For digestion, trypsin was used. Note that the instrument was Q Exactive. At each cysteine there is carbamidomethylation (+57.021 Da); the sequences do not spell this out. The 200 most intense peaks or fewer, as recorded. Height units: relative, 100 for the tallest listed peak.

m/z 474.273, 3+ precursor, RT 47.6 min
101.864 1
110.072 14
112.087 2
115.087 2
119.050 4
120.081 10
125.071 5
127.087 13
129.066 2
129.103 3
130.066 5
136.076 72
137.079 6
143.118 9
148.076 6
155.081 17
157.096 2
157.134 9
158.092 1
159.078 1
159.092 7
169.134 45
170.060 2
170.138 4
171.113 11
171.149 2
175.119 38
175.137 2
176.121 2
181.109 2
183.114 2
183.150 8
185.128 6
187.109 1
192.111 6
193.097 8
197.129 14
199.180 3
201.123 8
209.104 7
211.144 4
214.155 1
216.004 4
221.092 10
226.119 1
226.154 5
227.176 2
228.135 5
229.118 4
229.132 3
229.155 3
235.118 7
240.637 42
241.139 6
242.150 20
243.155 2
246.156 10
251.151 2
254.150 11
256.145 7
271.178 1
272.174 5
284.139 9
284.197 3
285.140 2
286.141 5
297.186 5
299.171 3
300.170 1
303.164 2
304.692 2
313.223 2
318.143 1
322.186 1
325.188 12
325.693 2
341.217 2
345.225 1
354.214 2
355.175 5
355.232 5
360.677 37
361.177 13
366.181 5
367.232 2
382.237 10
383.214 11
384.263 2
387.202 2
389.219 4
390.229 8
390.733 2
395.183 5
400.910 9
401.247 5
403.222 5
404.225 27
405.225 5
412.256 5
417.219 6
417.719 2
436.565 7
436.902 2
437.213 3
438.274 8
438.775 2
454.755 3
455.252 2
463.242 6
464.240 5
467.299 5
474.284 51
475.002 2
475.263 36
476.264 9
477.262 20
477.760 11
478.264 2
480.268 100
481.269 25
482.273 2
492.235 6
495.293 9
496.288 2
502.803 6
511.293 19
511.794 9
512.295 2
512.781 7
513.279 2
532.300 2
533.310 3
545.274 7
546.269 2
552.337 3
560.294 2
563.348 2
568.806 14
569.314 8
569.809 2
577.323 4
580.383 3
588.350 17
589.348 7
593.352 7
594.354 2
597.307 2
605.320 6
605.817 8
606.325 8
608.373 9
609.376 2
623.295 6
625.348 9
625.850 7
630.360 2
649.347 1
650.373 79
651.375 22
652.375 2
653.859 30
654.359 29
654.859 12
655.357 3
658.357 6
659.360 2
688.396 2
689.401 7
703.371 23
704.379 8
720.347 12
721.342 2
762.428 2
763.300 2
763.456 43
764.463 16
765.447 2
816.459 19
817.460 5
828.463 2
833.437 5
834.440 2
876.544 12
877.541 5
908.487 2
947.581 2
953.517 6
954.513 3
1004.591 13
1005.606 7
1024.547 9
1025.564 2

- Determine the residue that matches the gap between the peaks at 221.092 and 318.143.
  The distance between the peaks is 97.051, which fits the residue mass of proline (P), 97.053.

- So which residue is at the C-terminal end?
  Arginine, symbol R.

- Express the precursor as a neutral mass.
  A neutral mass of 1419.797 Da follows from (m/z − 1.00728) × 3.

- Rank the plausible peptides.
  - YGPVGAILGLPHAR | firm, 99%

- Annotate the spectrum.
  110.07 [immonium H], 112.09 [immonium R-NH3], 127.09 [GP-CO internal], 129.07 [GA internal], 129.10 [VG-CO internal], 136.08 [immonium Y], 137.08 [immonium Y 13C], 143.12 [LG-CO internal], 155.08 [GP internal], 157.10 [VG internal], 157.13 [AI-CO internal], 158.09 [y1-NH3], 169.13 [PV-CO internal], 170.14 [PV-CO internal 13C], 171.11 [LG internal], 175.12 [y1], 176.12 [y1 13C], 181.11 [HA-CO internal], 185.13 [AI internal], 192.11 [y3++], 193.10 [a2], 197.13 [PV internal], 199.18 [IL-CO internal], 209.10 [HA internal], 221.09 [b2], 227.18 [IL internal], 228.14 [VGA internal], 229.13 [y2-NH3], 235.12 [PH internal], 240.64 [y4++], 241.14 [y4++ 13C], 242.15 [GAI internal], 243.16 [GAI internal 13C], 246.16 [y2], 254.15 [GPV internal], 284.20 [ILG internal], 318.14 [b3], 325.19 [PVGA internal], 341.22 [VGAI internal], 355.23 [GAIL internal], 382.24 [y7++], 383.21 [y3], 400.91 [y12+++], 401.25 [y12+++ 13C], 405.23 [GLPH internal], 438.27 [PVGAI internal], 463.24 [y4-NH3], 480.27 [y4], 481.27 [y4 13C], 482.27 [y4 13C2], 502.80 [y10++], 545.27 [b6], 552.34 [y11++], 593.35 [y5], 594.35 [y5 13C], 630.36 [a7], 650.37 [y6], 651.38 [y6 13C], 652.38 [y6 13C2], 658.36 [b7], 659.36 [b7 13C], 763.46 [y7], 764.46 [y7 13C], 828.46 [b9], 876.54 [y8], 877.54 [y8 13C], 947.58 [y9], 1004.59 [y10]
Likely interfering peptide: LPWAHLDIAGTAR, charge 3, m/z 474.26; its peaks: 211.14 [b2], 404.23 [y4], 475.26 [y5], 588.35 [y6], 605.32 [b5], 703.37 [y7], 816.46 [y8], 953.52 [y9], 1024.55 [y10]